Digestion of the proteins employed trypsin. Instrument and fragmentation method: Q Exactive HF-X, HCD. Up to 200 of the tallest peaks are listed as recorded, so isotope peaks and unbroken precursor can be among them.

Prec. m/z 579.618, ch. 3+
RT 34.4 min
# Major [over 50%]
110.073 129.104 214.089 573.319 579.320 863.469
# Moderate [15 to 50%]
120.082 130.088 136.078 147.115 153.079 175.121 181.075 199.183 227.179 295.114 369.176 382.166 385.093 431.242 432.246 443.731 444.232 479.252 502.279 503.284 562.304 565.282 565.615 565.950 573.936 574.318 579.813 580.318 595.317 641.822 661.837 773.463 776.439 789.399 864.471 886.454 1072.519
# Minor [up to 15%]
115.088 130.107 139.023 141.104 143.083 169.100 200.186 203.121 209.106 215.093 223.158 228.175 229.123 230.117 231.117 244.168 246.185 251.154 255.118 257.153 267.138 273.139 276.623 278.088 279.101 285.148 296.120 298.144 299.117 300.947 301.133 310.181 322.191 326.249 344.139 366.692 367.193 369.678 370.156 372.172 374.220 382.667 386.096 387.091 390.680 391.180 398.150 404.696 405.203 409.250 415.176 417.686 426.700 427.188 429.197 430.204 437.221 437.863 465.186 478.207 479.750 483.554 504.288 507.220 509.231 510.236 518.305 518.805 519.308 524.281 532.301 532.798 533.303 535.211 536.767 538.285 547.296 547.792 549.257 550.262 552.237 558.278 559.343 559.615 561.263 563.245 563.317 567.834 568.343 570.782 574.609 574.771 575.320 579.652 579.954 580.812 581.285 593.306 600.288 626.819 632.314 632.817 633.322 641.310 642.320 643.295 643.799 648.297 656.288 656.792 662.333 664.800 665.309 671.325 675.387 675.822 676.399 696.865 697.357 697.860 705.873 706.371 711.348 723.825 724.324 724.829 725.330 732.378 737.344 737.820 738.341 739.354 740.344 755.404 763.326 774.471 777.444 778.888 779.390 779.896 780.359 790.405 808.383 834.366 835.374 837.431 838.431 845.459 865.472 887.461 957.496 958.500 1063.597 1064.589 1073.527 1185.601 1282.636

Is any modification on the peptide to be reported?
Yes. Mods: carbamylation on the N-terminus.

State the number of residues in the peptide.
The peptide is 15 residues long.

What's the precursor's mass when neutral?
Computed: 1735.832 Da. Method: (m/z − 1.00728) × 3.

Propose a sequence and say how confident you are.
(carb)-HYAHIDAPGHADYVK
ID confidence: 90%

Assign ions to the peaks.
147.115 [y1] | 246.185 [y2] | 409.250 [y3] | 524.281 [y4] | 595.317 [y5] | 732.378 [y6] | 366.692 [y6^2] | 789.399 [y7] | 886.454 [y8] | 443.731 [y8^2] | 957.496 [y9] | 479.252 [y9^2] | 1072.519 [y10] | 536.767 [y10^2] | 1185.601 [y11] | 593.306 [y11^2] | 661.837 [y12^2] | 697.357 [y13^2] | 778.888 [y14^2] | 181.075 [b1] | 344.139 [b2] | 415.176 [b3] | 552.237 [b4] | 276.623 [b4^2] | 780.359 [b6] | 390.680 [b6^2] | 664.800 [b12^2] | 129.104 [y1-H2O] | 130.088 [y1-NH3] | 228.175 [y2-H2O] | 153.079 [a1] | 573.936 [parent-NH3^3] | 322.191 [internal AHI] | 372.172 [internal YAH] | 437.221 [internal AHID] | 478.207 [internal PGHAD] | 110.073 [immonium H] | 136.078 [immonium Y] | 130.107 [y1-H2O 13C] | 367.193 [y6^2 13C] | 391.180 [b6^2 13C] | 444.232 [y8^2 13C] | 479.750 [y9^2 13C] | 697.860 [y13^2 13C] | 779.390 [y14^2 13C] | 779.896 [y14^2 13C2] | 790.405 [y7 13C] | 887.461 [y8 13C] | 958.500 [y9 13C] | 1073.527 [y10 13C]

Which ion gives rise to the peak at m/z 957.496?
Assignment for m/z 957.496: y9, i.e. the last 9 residues (APGHADYVK), charge 1+.

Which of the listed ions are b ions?
b1, b2, b3, b4, b6 and b12.